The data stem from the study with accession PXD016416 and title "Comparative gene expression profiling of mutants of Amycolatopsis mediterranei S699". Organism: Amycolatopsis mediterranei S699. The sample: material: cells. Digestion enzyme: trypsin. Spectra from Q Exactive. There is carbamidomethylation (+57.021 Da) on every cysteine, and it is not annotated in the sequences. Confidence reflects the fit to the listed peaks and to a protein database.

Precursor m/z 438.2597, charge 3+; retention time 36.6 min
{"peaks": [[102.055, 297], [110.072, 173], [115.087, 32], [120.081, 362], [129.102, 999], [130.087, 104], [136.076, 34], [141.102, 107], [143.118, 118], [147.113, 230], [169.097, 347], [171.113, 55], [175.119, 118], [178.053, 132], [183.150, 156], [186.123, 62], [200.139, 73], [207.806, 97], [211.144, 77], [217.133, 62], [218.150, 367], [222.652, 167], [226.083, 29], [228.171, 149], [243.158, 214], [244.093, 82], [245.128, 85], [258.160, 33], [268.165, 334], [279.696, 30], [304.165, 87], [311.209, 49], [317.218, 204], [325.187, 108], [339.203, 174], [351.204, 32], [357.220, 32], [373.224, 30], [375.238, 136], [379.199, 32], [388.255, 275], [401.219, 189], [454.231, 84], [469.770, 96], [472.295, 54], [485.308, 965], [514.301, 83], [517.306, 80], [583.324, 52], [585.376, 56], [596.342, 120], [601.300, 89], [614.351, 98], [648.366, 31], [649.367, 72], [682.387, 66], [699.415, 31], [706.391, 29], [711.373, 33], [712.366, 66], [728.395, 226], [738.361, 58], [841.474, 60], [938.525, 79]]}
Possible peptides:
1. VKFPLNEPAVAK (near certain)
Modifications: none; Share of listed intensity explained: 78%; Cleavages seen: 10 of 11; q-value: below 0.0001; Protein: 4-hydroxyphenylpyruvate dioxygenase (RAM_41590, A0A9R0UDE8); Position in protein: 256-267; Measured neutral mass: 1311.757 Da; Order not fixed by the main ion series: V1-K2
Peaks accounted for: y1-H2O (129.102) | y5 (485.308) | y2 (218.150) | imm. F (120.081) | int PA (169.097) | int PAV (268.165) | imm. E (102.055) | y4 (388.255) | y1 (147.113) | y7 (728.395) | y5(2+) (243.158) | y3 (317.218) | int PAVA (339.203) | b2 (228.171) | b3 (375.238) | y6-H2O (596.342) | int AV-CO (143.118) | int PLN (325.187) | int PA-CO (141.102) | y1-NH3 (130.087) | y6 (614.351) | y9(2+) (469.770) | int FP (245.128) | int PLNE (454.231) | int NE (244.093) | y9 (938.525) | b2-NH3 (211.144) | y2-H2O (200.139) | b6-NH3 (682.387) | int FP-CO (217.133) | y8 (841.474) | b5 (585.376) | int AV (171.113) | b4 (472.295) | y7-NH3 (711.373) | b6 (699.415) | int KFP (373.224) | int NE-H2O (226.083)